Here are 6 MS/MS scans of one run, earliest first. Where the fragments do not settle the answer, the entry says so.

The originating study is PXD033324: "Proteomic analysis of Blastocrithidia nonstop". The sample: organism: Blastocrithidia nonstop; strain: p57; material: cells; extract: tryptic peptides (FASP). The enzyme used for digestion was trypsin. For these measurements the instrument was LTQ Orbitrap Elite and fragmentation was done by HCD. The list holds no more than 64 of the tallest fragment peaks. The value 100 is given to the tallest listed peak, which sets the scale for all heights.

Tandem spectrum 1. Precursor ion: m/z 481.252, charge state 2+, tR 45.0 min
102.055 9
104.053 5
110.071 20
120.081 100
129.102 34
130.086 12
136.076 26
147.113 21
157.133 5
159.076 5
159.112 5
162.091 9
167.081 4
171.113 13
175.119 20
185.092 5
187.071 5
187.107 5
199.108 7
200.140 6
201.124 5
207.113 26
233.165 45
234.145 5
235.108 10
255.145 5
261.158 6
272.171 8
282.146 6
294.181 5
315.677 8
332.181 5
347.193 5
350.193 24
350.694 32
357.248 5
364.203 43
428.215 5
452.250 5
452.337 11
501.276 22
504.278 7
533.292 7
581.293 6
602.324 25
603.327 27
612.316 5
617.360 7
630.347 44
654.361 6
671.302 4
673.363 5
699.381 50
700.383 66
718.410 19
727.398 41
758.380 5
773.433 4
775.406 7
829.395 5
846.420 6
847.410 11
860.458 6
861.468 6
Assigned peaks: -
Ranked matches: no confident match

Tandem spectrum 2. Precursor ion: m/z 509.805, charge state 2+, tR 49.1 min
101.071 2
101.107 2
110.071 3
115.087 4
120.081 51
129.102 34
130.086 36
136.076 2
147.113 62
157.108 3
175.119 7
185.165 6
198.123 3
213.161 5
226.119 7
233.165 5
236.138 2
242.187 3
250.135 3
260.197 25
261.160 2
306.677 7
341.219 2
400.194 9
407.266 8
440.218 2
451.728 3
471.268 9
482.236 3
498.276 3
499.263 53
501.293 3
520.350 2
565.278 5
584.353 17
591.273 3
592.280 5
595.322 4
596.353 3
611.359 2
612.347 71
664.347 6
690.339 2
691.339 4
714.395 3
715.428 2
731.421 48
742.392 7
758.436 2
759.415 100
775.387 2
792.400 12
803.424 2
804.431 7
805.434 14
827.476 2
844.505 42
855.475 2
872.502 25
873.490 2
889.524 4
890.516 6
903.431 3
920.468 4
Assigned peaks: K immonium at 101.107, F immonium at 120.081, y1-H2O at 129.102, y1-NH3 at 130.086, y1 at 147.113, int VL-CO at 185.165, int VL at 213.161, int LF-CO at 233.165, y2-H2O at 242.187, b4²⁺ at 250.135, y2 at 260.197, int LF at 261.160, b5²⁺ at 306.677, b3 at 400.194, y3 at 407.266, a4 at 471.268, b4-NH3 at 482.236, b4 at 499.263, prec-NH3²⁺ at 501.293, y4 at 520.350, a5 at 584.353, b5-NH3 at 595.322, b5 at 612.347, a6 at 731.421, b6-NH3 at 742.392, b6 at 759.415, a7 at 844.505, b7-NH3 at 855.475, b7 at 872.502
Ranked matches: {"RENVLFLK": 0.80}

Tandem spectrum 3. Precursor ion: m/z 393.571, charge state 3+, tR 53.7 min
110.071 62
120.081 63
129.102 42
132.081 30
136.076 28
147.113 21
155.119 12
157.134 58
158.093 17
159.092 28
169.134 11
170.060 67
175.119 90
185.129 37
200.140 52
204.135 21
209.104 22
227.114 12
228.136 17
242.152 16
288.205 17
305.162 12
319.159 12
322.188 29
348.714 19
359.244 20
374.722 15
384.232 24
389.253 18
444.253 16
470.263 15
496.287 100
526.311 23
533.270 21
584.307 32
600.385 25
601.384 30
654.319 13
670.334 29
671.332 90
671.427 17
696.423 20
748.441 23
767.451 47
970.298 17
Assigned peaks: H immonium at 110.071, y1-NH3 at 158.093, y1 at 175.119, a2 at 200.140, b2 at 228.136, int LAG at 242.152, y2 at 288.205, y6²⁺ at 348.714, y7²⁺ at 384.232, y3 at 389.253, y4 at 526.311, y6 at 696.423, y7 at 767.451
Ranked matches: {"NLALAGIHTIR": 0.95}

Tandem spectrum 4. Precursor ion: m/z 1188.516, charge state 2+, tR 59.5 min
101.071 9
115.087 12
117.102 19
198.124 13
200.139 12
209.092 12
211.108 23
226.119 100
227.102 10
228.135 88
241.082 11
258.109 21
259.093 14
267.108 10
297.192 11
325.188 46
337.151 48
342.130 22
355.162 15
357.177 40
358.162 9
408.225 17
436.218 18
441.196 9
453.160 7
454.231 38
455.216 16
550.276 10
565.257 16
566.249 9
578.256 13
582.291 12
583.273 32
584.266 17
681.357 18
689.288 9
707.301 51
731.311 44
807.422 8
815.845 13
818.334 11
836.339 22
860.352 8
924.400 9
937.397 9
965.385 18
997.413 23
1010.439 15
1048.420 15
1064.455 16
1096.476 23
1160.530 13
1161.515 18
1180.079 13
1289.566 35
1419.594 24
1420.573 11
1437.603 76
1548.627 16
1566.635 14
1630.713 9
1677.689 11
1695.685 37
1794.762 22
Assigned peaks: -
Ranked matches: unassigned

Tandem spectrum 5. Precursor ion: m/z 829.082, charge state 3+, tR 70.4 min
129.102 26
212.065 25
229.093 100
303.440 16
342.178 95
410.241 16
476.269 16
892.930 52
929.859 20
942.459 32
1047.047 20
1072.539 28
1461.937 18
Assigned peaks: y1-H2O at 129.102, b2-NH3 at 212.065, b2 at 229.093, b3 at 342.178, y4 at 476.269, y17²⁺ at 892.930, y18²⁺ at 942.459, y20²⁺ at 1072.539
Ranked matches: {"NNIIFVGPDAHSIEAMGDKIESK": 0.60}

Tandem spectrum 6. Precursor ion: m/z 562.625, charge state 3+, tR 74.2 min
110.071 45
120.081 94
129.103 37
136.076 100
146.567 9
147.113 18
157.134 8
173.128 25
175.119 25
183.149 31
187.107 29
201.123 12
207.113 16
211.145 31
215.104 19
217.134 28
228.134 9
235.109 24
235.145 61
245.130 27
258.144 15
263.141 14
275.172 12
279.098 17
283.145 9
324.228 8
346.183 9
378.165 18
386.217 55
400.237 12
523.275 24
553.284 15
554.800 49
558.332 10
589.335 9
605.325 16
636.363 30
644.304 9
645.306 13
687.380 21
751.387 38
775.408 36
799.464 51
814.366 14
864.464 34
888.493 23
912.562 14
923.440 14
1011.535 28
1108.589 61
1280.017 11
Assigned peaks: H immonium at 110.071, F immonium at 120.081, Y immonium at 136.076, int VT-CO at 173.128, y1 at 175.119, int DV-CO at 187.107, int VT at 201.123, int DV at 215.104, a2 at 235.145, b2-H2O at 245.130, b2 at 263.141, int YD at 279.098, b3 at 378.165, y4 at 386.217, y5 at 523.275, y10²⁺ at 554.800, y11²⁺ at 605.325, y6 at 636.363, y7 at 751.387, y8 at 864.464, y9 at 1011.535, y10 at 1108.589
Ranked matches: {"VYDVTPFLDLHPGGR": 0.99}